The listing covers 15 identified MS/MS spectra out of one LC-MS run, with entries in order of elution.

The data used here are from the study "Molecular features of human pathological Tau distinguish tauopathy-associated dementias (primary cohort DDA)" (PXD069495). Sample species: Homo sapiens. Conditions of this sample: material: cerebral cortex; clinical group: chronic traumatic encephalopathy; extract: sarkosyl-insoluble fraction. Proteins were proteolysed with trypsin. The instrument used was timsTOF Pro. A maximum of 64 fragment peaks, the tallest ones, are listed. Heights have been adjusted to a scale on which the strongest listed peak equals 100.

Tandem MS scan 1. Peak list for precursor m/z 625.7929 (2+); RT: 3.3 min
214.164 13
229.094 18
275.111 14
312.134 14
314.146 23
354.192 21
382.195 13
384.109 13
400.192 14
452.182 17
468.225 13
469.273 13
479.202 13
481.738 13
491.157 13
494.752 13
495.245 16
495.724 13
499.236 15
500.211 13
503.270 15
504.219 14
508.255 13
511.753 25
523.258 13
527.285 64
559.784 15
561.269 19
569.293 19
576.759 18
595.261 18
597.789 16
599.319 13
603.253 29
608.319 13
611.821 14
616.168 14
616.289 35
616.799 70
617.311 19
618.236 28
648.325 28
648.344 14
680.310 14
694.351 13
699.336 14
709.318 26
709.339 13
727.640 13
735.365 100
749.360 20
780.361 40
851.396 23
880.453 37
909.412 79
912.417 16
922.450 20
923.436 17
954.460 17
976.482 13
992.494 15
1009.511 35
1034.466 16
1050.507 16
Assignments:
229.094 → b3
511.753 → y11^2
603.253 → b6
616.799 → precursor-18^2
648.325 → y8
735.365 → y9
909.412 → y10
Best match: GGNLC[Propionamide]SGGASTAGK - 90%

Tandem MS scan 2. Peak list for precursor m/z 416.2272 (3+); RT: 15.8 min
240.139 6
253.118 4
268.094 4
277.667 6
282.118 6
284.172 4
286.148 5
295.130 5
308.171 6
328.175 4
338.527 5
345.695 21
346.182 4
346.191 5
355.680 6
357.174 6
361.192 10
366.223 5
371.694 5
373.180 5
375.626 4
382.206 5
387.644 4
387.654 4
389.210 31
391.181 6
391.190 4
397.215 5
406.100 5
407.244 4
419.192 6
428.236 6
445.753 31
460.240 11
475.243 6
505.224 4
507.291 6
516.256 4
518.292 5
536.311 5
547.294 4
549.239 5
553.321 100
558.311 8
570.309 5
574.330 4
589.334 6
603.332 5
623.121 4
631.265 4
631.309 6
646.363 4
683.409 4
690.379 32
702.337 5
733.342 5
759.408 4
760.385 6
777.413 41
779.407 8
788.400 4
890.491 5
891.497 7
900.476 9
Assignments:
286.148 → y2-17
345.695 → y5^2
357.174 → b3
389.210 → y6^2
445.753 → y7^2
475.243 → int LSHH
553.321 → y4
558.311 → y9-17^2
690.379 → y5
759.408 → y6-18
760.385 → y6-17
777.413 → y6
890.491 → y7
Best match: NEILSHHLQR - 90%

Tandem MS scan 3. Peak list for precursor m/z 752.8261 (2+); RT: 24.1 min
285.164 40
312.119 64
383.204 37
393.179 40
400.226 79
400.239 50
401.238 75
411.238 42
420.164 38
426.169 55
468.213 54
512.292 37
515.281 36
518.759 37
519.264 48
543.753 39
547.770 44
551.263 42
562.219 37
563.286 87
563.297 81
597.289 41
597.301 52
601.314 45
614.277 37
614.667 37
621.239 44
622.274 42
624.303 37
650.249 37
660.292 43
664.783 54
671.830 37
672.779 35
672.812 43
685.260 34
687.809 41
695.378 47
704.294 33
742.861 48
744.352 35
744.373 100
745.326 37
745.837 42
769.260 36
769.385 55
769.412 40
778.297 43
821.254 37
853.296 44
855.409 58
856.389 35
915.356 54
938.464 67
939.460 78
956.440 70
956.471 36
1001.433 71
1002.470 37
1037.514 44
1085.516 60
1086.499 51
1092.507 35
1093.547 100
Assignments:
383.204 → y3-17
400.226 → y3
420.164 → b4
563.297 → y4
650.249 → b6
664.783 → y10-18^2
855.409 → y6
956.440 → y7
1085.516 → y8
Best match: ASSC[Propionamide]ETYEYPQR - 90%

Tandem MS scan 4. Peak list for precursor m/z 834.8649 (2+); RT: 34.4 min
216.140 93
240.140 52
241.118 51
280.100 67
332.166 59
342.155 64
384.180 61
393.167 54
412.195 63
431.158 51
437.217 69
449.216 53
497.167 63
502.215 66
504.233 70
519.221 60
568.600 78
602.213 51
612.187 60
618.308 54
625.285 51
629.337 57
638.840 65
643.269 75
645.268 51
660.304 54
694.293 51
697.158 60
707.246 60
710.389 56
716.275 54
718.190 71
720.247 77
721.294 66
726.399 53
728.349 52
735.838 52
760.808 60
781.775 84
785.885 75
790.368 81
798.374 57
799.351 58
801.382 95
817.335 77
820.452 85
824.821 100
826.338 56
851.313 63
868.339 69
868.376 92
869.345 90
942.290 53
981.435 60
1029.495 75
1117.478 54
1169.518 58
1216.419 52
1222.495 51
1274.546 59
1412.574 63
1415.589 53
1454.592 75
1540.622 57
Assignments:
241.118 → b2-17
449.216 → y3
502.215 → b4
694.293 → y5
801.382 → b6
826.338 → precursor-17^2
851.313 → y6-17
868.339 → y6
981.435 → y7
1540.622 → y11
Best match: KEEDWIC[Propionamide]C[Propionamide]AC[Propionamide]QK - 99%

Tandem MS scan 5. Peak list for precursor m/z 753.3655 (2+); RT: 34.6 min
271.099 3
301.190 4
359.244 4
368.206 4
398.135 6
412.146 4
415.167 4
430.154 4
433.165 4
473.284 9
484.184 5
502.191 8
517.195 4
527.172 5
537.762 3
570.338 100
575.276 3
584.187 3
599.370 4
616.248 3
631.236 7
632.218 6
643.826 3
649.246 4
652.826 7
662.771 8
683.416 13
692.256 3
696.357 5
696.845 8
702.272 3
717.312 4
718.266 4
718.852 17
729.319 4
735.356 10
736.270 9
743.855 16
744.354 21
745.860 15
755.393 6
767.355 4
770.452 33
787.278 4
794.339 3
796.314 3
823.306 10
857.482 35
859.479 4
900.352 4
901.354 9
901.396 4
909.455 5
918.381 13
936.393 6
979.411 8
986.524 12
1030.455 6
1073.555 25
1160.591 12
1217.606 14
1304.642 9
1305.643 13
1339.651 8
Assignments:
271.099 → b3-18
359.244 → y3
433.165 → b5
473.284 → y4
502.191 → b6-18
570.338 → y5
631.236 → b7-18
632.218 → b7-17
643.826 → y13-18^2
649.246 → b7
652.826 → y13^2
683.416 → y6
718.266 → b8-18
736.270 → b8
744.354 → precursor-18^2
770.452 → y7
823.306 → b9
857.482 → y8
918.381 → b10-18
936.393 → b10
986.524 → y9
1073.555 → y10
1160.591 → y11
1217.606 → y12
1304.642 → y13
1305.643 → y13 isotope
Best match: NSSGSSESSLPNLAR - 99%

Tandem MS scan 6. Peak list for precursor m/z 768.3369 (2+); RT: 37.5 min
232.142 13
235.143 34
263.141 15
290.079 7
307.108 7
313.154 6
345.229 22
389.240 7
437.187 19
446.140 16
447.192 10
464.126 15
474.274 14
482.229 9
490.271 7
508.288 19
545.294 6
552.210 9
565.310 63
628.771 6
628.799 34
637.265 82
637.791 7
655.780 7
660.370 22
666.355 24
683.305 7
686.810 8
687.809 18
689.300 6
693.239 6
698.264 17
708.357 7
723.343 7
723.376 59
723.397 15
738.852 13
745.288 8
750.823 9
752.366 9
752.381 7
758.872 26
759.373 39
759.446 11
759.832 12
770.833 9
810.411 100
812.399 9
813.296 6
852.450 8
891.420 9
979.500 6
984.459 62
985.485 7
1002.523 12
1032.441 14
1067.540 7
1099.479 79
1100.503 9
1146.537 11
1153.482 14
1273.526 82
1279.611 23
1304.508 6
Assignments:
232.142 → y2
235.143 → a2
263.141 → b2
290.079 → int C[Propionamide]D
345.229 → y3
437.187 → b3
464.126 → int C[Propionamide]DC[Propionamide]
508.288 → y4
552.210 → b4
565.310 → y5
637.265 → y11^2
666.355 → y6
686.810 → y12^2
723.376 → y7
759.832 → precursor-17^2
810.411 → y8
813.296 → b6
984.459 → y9
1099.479 → y10
1273.526 → y11
1304.508 → b11
Best match: YVC[Propionamide]DC[Propionamide]SGTGYLGR - 99%

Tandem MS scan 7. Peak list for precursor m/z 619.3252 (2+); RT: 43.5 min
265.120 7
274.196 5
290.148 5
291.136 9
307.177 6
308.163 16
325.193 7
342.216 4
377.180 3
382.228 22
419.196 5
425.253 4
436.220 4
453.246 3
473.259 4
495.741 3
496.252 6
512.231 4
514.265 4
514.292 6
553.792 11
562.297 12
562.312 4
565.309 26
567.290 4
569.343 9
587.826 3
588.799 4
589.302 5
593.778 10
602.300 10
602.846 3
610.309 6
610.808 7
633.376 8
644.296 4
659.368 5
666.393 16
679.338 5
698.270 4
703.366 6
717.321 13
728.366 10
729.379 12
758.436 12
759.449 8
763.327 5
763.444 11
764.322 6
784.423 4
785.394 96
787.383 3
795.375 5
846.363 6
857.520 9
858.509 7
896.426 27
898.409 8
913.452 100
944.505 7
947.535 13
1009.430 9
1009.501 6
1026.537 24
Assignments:
307.177 → b3-18
308.163 → b3-17
425.253 → a4
436.220 → b4-17
453.246 → b4
562.297 → y9^2
565.309 → y4
610.309 → precursor-18^2
610.808 → precursor-17^2
728.366 → y5
785.394 → y6
896.426 → y7-17
913.452 → y7
1009.501 → y8-17
1026.537 → y8
Best match: NPLQGYYQVR - 99%

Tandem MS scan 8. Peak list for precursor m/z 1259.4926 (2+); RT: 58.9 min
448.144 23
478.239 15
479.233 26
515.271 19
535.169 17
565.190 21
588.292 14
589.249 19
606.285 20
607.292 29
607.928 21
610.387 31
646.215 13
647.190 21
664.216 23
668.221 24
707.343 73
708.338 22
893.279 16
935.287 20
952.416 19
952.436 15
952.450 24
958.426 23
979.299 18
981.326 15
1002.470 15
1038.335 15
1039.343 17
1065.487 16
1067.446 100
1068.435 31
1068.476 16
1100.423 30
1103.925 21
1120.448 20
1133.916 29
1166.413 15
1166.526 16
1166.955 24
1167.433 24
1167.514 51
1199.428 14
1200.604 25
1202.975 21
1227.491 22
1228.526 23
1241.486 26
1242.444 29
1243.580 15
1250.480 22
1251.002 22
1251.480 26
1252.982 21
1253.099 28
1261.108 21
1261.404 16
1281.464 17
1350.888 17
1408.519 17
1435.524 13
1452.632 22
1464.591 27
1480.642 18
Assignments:
448.144 → b4
478.239 → y4
588.292 → y5-18
606.285 → y5
646.215 → b6-18
647.190 → b6-17
664.216 → b6
707.343 → y6
893.279 → b8-17
952.416 → y8
1038.335 → b9
1039.343 → b9 isotope
1067.446 → y9
1100.423 → y19-18^2
1166.413 → b10
1166.526 → y10
1166.955 → y20^2
1227.491 → precursor-64^2
1250.480 → precursor-18^2
1251.002 → precursor-17^2
1480.642 → y13
Best match: NADM[Oxidation]SEDMQQDAVDC[Propionamide]ATQAMEK - 95%

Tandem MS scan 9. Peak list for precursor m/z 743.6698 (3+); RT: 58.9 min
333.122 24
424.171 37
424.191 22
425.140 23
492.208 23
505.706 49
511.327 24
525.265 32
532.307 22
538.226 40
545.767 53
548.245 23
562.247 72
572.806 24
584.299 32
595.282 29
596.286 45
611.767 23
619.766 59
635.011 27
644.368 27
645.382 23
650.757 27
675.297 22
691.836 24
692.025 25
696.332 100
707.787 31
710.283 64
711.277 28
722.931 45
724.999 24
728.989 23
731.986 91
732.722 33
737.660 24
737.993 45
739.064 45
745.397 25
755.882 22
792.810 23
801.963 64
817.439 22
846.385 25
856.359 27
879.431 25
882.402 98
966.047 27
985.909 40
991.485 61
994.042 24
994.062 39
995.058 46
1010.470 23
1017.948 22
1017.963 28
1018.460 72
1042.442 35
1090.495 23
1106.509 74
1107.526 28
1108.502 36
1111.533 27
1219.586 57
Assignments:
424.171 → b8^2
425.140 → b4
505.706 → b9^2
532.307 → y5
538.226 → b5
562.247 → b10^2
619.766 → b11^2
645.382 → y6
691.836 → y12^2
710.283 → b7
737.660 → precursor-18^3
737.993 → precursor-17^3
792.810 → b14^2
817.439 → y8
846.385 → y15^2
991.485 → y9
1017.963 → y18^2
1106.509 → y10
1219.586 → y11
Best match: GHDDLGDHYLDC[Propionamide]GDLSNALK - 99%

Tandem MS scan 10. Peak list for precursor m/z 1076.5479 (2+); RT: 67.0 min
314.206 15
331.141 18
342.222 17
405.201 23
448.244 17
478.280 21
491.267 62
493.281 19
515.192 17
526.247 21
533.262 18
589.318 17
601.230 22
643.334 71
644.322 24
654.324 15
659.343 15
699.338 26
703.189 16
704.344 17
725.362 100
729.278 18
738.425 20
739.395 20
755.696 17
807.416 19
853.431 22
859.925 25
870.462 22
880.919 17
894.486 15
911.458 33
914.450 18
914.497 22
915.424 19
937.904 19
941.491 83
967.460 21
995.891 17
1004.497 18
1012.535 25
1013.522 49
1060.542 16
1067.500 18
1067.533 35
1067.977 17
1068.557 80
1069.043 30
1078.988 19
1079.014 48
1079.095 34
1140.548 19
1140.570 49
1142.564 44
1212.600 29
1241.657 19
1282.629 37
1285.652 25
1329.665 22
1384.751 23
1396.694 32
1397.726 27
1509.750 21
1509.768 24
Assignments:
314.206 → b3
491.267 → y4
643.334 → b6
654.324 → y5
725.362 → y6
807.416 → y7-17
853.431 → b8-17
870.462 → b8
911.458 → y8
941.491 → b9
1012.535 → b10
1067.533 → precursor-18^2
1140.570 → b11
1241.657 → b12
1282.629 → y12
1396.694 → y13
1509.768 → y14
Best match: VLTAEELNAAQTSVAYGC[Propionamide]IK - 99%

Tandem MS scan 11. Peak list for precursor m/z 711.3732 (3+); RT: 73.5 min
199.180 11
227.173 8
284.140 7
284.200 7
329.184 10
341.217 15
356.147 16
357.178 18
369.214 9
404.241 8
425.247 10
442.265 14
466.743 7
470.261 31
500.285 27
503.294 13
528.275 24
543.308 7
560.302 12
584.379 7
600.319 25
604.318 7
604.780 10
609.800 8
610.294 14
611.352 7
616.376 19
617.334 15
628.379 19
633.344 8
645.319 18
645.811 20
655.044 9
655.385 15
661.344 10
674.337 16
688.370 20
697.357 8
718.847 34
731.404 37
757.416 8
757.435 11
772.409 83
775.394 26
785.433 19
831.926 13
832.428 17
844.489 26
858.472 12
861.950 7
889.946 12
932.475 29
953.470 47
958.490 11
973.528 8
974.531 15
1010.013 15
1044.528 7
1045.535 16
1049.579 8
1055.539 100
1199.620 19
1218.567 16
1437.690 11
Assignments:
199.180 → a2
227.173 → b2
284.200 → b3
357.178 → int LGAD
442.265 → a5
470.261 → b5
500.285 → y4
609.800 → y10^2
611.352 → y5-17
628.379 → y5
645.319 → y11^2
718.847 → y12^2
757.416 → y6
775.394 → y13^2
831.926 → y14^2
832.428 → y14^2 isotope
858.472 → y7
953.470 → y17^2
1010.013 → y18^2
1044.528 → y9
1218.567 → y10
Best match: ILGADLIFAC[Propionamide]GETEKPEVR - 99%
Likely interfering peptide: KLDVSIEM[Oxidation]PEELDISQLR [z=3] - y4 503.294, y5 616.376, y6 731.404, y7 844.489, b8 932.475, y8 973.528

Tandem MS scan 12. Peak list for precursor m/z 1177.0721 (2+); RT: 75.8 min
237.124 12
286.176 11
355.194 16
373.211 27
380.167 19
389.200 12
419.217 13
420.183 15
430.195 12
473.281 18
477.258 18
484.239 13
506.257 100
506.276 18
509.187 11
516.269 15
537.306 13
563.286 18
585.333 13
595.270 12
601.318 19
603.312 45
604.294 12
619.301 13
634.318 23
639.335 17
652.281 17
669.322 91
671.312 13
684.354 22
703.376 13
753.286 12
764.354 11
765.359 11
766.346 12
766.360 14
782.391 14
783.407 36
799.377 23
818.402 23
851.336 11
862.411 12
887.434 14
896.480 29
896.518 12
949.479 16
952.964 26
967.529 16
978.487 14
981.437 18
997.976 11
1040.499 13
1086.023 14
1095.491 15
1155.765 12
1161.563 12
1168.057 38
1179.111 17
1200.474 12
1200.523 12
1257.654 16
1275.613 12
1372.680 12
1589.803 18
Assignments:
286.176 → b3
563.286 → b5
603.312 → y5
634.318 → b6
765.359 → b7
887.434 → y7
949.479 → b9
952.964 → y17^2
1161.563 → b11-18
Best match: AITYNAMLAETSTVFHQNDVK - 90%

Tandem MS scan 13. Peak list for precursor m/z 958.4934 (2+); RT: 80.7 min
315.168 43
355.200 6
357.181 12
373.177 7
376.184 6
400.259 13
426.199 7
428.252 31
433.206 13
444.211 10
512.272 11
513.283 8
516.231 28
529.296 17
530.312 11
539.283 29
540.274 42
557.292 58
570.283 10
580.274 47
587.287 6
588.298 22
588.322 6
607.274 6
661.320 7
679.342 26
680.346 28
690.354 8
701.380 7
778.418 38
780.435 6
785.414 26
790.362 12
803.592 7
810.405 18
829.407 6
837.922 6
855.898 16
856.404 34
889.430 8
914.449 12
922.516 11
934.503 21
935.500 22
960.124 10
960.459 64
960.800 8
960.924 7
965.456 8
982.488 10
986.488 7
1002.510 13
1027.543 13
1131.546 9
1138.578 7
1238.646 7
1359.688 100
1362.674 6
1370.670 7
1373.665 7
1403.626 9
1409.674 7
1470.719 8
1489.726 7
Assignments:
661.320 → b6
785.414 → y7
790.362 → b7
889.430 → b8
914.449 → y8
1002.510 → b9
1027.543 → y9
1131.546 → b10
1238.646 → y11-17
1370.670 → y12
Best match: IEFGVDEVIEPSDTLPR - 90%

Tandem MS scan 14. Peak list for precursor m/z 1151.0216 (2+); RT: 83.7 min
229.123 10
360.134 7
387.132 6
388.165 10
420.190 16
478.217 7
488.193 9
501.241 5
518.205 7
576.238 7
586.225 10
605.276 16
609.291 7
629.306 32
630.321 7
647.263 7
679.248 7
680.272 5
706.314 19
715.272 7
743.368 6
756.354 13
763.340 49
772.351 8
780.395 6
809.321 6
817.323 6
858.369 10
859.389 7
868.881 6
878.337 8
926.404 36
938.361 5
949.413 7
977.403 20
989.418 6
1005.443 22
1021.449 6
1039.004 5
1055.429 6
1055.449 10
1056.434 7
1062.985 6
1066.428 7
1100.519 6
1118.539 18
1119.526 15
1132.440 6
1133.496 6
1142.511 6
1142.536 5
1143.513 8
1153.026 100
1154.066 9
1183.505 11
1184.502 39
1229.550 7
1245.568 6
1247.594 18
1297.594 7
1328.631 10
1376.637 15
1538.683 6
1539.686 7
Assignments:
360.134 → int QGC[Propionamide]
388.165 → b4
420.190 → y3
488.193 → int QGC[Propionamide]Q
605.276 → y5
629.306 → b6
706.314 → y6
763.340 → y7
858.369 → b8
926.404 → y8
1005.443 → b9
1055.449 → y9
1100.519 → b10-18
1118.539 → b10
1142.511 → precursor-17^2
1183.505 → y10
1229.550 → b11-17
1538.683 → b13
1539.686 → b13 isotope
Best match: AAC[Propionamide]AQLNDFLQEYGTQGC[Propionamide]QV - 99%

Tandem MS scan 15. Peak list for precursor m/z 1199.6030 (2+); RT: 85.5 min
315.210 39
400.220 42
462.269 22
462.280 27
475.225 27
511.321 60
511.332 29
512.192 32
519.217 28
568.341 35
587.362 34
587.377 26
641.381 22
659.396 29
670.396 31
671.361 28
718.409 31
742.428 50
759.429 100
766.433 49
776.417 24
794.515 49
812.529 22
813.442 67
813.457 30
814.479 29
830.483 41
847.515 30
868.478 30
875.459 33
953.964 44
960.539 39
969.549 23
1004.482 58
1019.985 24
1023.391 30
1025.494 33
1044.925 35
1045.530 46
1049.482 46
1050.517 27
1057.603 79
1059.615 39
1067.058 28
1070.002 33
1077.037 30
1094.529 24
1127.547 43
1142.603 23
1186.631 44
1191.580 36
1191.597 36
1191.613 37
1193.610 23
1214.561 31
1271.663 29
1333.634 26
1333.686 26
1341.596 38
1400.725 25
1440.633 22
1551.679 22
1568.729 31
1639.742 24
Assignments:
462.269 → y4
587.362 → b5
742.428 → b7-17
759.429 → b7
813.457 → b8-17
830.483 → b8
953.964 → y17-18^2
1019.985 → y18^2
1049.482 → y9
1057.603 → b10
1186.631 → b11
1341.596 → y11
1440.633 → y12
1551.679 → y13-17
1568.729 → y13
1639.742 → y14
Best match: FVLNLATAQVEYSEDQQAMLK - 90%